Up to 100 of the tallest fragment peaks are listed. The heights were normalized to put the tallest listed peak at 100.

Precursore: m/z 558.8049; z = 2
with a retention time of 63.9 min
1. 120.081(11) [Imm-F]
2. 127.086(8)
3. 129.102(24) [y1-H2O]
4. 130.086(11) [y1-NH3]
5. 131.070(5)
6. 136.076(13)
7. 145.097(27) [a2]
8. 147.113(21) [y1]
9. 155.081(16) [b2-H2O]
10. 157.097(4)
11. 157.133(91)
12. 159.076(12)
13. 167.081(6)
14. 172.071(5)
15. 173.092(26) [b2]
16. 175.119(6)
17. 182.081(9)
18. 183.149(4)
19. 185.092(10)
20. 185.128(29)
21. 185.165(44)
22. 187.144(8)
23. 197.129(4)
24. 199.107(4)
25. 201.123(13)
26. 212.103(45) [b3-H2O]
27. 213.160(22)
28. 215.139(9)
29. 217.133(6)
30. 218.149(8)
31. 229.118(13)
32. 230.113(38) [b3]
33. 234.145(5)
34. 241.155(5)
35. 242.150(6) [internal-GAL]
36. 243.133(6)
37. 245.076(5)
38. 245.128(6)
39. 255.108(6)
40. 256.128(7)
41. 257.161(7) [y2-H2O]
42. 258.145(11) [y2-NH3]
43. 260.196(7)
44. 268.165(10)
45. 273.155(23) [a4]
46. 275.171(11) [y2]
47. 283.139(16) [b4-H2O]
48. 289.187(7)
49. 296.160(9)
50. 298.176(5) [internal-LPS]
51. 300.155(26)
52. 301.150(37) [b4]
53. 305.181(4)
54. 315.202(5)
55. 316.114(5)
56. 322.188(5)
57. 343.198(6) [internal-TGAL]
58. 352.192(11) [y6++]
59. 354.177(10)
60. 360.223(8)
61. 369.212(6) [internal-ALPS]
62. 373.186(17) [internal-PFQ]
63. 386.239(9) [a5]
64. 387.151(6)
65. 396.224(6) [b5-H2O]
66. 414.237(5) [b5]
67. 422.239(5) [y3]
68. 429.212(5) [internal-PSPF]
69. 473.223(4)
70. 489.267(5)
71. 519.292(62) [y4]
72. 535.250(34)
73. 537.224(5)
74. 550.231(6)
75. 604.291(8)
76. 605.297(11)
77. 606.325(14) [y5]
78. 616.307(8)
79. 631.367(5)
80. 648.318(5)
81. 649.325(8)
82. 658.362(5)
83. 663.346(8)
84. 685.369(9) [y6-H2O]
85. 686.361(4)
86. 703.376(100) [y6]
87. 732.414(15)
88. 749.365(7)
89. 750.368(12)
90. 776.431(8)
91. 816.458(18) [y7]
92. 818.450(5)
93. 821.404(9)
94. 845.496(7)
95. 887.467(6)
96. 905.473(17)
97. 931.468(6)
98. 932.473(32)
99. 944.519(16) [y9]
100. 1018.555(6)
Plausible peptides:
* ATGALPSPFQK | confident
Modified residues: none; Elemental formula: C51H81N13O15; Theoretical neutral mass: 1115.5975 Da; Source protein: Phospholipase D (MARPO_0177s0006, A0A2R6W2A4); Protein positions: 25-35; Taxon: Marchantia polymorpha; Order not fixed by the main ion series: A1-T2
Probably co-isolated: AIDLVDEAAAK, charge 2, m/z 558.30; its peaks: 185.128 -> b2; 218.149 -> y2; 289.187 -> y3; 300.155 -> b3; 360.223 -> y4; 489.267 -> y5; 604.291 -> y6; 931.468 -> y9

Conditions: Sample source (organism): Marchantia polymorpha. The sample was digested using trypsin. Fragmentation by HCD; spectra measured on Orbitrap Exploris 480.